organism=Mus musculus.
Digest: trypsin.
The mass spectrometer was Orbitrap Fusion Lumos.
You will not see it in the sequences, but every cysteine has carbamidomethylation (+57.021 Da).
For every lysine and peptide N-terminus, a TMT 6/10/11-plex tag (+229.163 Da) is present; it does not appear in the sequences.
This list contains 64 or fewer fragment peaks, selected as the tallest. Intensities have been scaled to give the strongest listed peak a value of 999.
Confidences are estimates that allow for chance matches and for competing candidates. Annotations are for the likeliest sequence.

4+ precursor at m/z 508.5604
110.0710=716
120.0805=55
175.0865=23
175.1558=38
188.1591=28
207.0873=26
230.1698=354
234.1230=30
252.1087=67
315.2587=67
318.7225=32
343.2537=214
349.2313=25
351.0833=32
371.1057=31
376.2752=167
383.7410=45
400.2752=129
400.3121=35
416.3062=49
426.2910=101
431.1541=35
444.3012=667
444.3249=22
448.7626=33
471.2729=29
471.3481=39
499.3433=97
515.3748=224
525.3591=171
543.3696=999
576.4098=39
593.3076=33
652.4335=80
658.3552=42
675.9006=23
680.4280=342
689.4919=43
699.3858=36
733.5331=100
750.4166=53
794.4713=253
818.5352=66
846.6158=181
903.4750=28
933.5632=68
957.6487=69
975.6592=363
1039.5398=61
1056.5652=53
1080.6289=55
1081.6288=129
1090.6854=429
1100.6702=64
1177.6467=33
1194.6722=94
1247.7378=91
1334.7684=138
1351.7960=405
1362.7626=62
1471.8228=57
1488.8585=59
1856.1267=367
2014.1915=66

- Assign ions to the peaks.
  y1 +K (376.28), y2 +K (733.53), y3 +L (846.62), y4 +E (975.66), y5 +D (1090.69), y7 +NF (1351.80), y8 +H (1488.86), b1 +L (343.25), b2 +T (444.30), b3 +V (543.37), b4 +H (680.43), b5 +N (794.47), b6^2+ +F (471.27), b7 +D (1056.57), b8^2+ +E (593.31), y4-H2O (957.65), y7-NH3 (1334.77), y8-NH3 (1471.82), b2-H2O (426.29), b3-H2O (525.36), b7-NH3 (1039.54), a1 (315.26), a2 (416.31), a3 (515.37), a4 (652.43), int(HN) (252.11), int(LK) (471.35), immonium H (110.07), immonium F (120.08), tag ion (230.17)

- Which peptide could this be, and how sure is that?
  LTVHNFDELKK
Posterior probability: 0.99

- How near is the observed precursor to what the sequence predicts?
  Theoretical m/z 508.5606; mass error -0.4 ppm.

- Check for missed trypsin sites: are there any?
  1, C-terminal to K10.

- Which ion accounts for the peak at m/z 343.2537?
  Ion b1 is the peak at m/z 343.2537: the first residue (L), charge 1+.

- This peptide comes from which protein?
  Collagen alpha-6(VI) chain (Col6a6, Q8C6K9), residues 1155 to 1165.